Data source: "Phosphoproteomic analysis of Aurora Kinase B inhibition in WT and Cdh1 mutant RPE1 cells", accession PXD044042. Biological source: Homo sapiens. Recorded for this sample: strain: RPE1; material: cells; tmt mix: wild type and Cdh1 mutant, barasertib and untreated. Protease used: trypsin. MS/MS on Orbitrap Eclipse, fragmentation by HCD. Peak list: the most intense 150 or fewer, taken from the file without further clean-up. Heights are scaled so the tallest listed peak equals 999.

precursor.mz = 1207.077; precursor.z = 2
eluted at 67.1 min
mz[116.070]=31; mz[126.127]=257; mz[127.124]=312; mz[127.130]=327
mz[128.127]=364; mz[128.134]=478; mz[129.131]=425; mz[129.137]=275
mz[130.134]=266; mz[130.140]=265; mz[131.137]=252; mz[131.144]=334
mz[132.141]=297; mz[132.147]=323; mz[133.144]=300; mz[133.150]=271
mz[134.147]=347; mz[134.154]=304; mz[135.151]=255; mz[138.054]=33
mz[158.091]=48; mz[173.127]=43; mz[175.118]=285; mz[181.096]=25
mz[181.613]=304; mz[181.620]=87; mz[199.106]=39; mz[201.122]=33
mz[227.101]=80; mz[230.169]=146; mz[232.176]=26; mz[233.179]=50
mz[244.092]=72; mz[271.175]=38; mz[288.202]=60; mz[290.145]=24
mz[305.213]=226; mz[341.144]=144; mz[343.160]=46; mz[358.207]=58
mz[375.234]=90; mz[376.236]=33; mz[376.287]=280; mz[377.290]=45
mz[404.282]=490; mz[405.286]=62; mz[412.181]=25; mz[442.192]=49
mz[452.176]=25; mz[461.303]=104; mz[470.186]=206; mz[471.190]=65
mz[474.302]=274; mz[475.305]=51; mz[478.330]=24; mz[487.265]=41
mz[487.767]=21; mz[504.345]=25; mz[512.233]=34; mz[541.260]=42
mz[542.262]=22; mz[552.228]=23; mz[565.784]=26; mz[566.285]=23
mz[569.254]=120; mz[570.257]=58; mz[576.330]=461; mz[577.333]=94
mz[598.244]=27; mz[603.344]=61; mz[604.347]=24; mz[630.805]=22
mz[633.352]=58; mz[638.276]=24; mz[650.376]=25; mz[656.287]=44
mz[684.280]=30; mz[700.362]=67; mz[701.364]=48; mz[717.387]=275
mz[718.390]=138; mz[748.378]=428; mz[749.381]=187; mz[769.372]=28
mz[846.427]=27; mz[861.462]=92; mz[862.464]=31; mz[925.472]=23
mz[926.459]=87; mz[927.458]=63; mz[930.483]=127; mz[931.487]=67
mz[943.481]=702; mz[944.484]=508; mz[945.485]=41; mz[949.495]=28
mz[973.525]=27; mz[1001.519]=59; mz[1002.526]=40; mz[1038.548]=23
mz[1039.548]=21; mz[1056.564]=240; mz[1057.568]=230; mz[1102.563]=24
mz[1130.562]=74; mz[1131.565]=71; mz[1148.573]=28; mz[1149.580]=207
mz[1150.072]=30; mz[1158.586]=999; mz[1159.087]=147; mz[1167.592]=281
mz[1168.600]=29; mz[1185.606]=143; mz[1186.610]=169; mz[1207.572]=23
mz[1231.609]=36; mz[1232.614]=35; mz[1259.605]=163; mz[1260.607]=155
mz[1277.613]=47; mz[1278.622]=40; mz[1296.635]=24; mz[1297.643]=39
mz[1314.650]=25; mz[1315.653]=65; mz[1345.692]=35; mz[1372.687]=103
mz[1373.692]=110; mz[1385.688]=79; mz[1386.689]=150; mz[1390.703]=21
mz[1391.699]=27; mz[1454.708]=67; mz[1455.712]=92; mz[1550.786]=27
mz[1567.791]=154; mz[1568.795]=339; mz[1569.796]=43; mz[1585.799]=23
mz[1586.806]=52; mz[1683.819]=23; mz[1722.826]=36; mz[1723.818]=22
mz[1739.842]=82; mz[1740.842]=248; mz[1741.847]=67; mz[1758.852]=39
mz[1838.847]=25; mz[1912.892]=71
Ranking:
1. (+304.21)-VGDGDLS(+79.97)AEEIPENEVSLR: very high
Modified residues: a TMTpro tag on the N-terminus and phosphorylation on S7; Source protein: Ribosomal RNA processing protein 1 homolog B (RRP1B, Q14684); Species: Homo sapiens; Neutral mass: 2412.139 Da; Order not shown by the fragments: none
Labelled peaks: 175.118 [y1]; 288.202 [y2]; 375.234 [y3]; 474.302 [y4]; 603.344 [y5]; 717.387 [y6]; 846.427 [y7]; 943.481 [y8]; 1056.564 [y9]; 1185.606 [y10]; 1314.650 [y11]; 1385.688 [y12]; 404.282 [b1]; 461.303 [b2]; 576.330 [b3]; 633.352 [b4]; 748.378 [b5]; 861.462 [b6]; 158.091 [y1-NH3]; 271.175 [y2-NH3]; 358.207 [y3-NH3]; 700.362 [y6-NH3]; 925.472 [y8-H2O]; 926.459 [y8-NH3]; 1038.548 [y9-H2O]; 1167.592 [y10-H2O]; 1296.635 [y11-H2O]; 1454.708 [y13-H3PO4]; 1567.791 [y14-H3PO4]; 1739.842 [y16-H3PO4]; 930.483 [b7-H3PO4]; 1001.519 [b8-H3PO4]; 1130.562 [b9-H3PO4]; 1259.605 [b10-H3PO4]; 1372.687 [b11-H3PO4]; 376.287 [a1]; 173.127 [internal SL-CO]; 199.106 [internal PE-CO]; 201.122 [internal SL]; 227.101 [internal PE]; 244.092 [internal EN]; 341.144 [internal PEN]; 343.160 [internal NEV]; 470.186 [internal PENE]; 569.254 [internal PENEV]; 656.287 [internal PENEVS]; 305.213 [whole tag]; 126.127 [reporter ion]; 127.124 [reporter ion]; 127.130 [reporter ion]; 128.127 [reporter ion]; 128.134 [reporter ion]; 129.131 [reporter ion]; 129.137 [reporter ion]; 130.134 [reporter ion]; 130.140 [reporter ion]; 131.137 [reporter ion]; 131.144 [reporter ion]; 132.141 [reporter ion]; 132.147 [reporter ion]; 133.144 [reporter ion]; 133.150 [reporter ion]; 134.147 [reporter ion]; 134.154 [reporter ion]; 135.151 [reporter ion]; 376.236 [y3 iso1]; 377.290 [a1 iso1]; 405.286 [b1 iso1]; 471.190 [internal PENE iso1]; 475.305 [y4 iso1]; 570.257 [internal PENEV iso1]; 577.333 [b3 iso1]; 604.347 [y5 iso1]; 701.364 [y6-NH3 iso1]; 718.390 [y6 iso1]; 749.381 [b5 iso1]; 862.464 [b6 iso1]; 927.458 [y8-NH3 iso1]; 931.487 [b7-H3PO4 iso1]; 944.484 [y8 iso1]; 945.485 [y8 iso2]; 1002.526 [b8-H3PO4 iso1]; 1039.548 [y9-H2O iso1]; 1057.568 [y9 iso1]; 1131.565 [b9-H3PO4 iso1]; 1168.600 [y10-H2O iso1]; 1186.610 [y10 iso1]; 1260.607 [b10-H3PO4 iso1]; 1373.692 [b11-H3PO4 iso1]; 1455.712 [y13-H3PO4 iso1]